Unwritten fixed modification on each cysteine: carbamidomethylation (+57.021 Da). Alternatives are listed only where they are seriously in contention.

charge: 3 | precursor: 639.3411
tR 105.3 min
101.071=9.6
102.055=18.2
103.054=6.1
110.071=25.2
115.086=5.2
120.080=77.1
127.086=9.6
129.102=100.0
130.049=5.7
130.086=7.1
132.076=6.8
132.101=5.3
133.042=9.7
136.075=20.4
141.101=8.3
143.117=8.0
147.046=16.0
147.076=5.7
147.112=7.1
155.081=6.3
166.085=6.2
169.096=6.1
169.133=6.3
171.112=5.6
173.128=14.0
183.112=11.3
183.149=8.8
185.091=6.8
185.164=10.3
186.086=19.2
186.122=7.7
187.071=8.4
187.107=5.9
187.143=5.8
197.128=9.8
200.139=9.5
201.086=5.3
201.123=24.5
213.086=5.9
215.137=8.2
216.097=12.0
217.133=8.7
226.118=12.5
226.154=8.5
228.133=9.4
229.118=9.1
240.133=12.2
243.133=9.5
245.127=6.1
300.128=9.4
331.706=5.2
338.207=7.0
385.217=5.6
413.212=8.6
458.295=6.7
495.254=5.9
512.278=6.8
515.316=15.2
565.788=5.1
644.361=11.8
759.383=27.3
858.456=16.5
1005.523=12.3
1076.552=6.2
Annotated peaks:
147.112  y1
458.295  y4
515.316  y5
644.361  y6
759.383  y7
858.456  y8
1005.523  y9
1076.552  y10
186.086  b2
300.128  b3
413.212  b4
512.278  b5
129.102  y1-H2O
130.086  y1-NH3
495.254  b5-NH3
385.217  a4
101.071  immonium Q
102.055  immonium E
120.080  immonium F
Likeliest peptide: ANNLVISQAFVDEGPTLK
Confidence: 99%
Modifications: none | Precursor mass error: -1.9 ppm | Intensity explained: 47% | Backbone bonds with an ion: 12 of 17 | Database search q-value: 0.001 | From protein: Large ribosomal subunit protein uL22 (rplV, P42060) | Protein positions: 66-83 | Organism: Bacillus subtilis | Neutral mass: 1915.001 Da | Peptide ends: one end was not made by the enzyme

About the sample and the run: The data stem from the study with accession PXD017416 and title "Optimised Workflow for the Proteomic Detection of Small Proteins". organism=Bacillus subtilis subsp. subtilis str. 168. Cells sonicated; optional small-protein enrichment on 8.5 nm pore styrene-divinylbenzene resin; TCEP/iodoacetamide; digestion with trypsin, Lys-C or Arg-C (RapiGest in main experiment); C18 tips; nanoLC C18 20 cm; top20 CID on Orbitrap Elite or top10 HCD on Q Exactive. The sample: strain: 168 trp+; material: cells (intracellular proteins); extract: Lys-C digest; method: Q Exactive, HCD. Enzyme: trypsin. Spectra were acquired by HCD fragmentation.